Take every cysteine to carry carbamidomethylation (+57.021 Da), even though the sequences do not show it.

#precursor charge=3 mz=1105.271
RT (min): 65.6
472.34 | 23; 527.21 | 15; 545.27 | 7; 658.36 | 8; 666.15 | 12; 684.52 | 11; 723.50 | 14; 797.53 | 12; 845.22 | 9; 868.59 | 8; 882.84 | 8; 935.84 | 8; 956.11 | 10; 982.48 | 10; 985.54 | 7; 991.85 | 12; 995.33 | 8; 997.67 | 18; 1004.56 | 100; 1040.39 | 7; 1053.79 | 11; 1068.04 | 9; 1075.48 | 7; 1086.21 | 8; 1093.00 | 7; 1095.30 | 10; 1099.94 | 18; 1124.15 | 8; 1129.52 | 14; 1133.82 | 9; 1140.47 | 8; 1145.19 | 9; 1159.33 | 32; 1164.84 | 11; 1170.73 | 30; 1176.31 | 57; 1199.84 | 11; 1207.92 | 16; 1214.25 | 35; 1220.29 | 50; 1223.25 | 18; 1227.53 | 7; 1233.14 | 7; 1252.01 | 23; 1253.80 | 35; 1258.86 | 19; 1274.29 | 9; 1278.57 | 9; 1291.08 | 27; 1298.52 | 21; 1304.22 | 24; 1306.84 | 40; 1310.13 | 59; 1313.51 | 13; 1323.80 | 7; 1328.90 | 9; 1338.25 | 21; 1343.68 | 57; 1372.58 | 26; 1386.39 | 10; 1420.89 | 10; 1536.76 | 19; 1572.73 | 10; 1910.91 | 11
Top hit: TVNQKLLAEPLVPPQLTVKDFYMTDPISR [0.90]
Mods: none
Share of listed intensity explained: 31%
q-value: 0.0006
Protein: NADH-ubiquinone oxidoreductase 75 kDa subunit, mitochondrial (NDUFS1, A0ABM5EMY0)
Protein's organism: Pogona vitticeps
Precursor neutral mass: 3312.791 Da
Identified fragments: y(17)(2+) 1004.56, b(12) 1306.84, y(20)(2+) 1159.33, y(11) or y(24)(2+) 1372.58, y(4) 472.34, b(9) 997.67, b(11) 1207.92, y(9) 1129.52, b(7) 797.53, b(6) 684.52, y(16) 1910.91, y(8) 982.48, y(16)(2+) 956.11, y(13) 1572.73, b(8) 868.59, y(10)-NH3 1227.53, b(20)(2+) 1093.00

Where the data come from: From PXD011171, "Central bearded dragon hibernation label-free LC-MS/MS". This one is from Pogona vitticeps. The sample was digested using trypsin. The instrument used was Orbitrap Fusion Lumos. Fragments were measured at unit resolution, so match them within 0.5 m/z.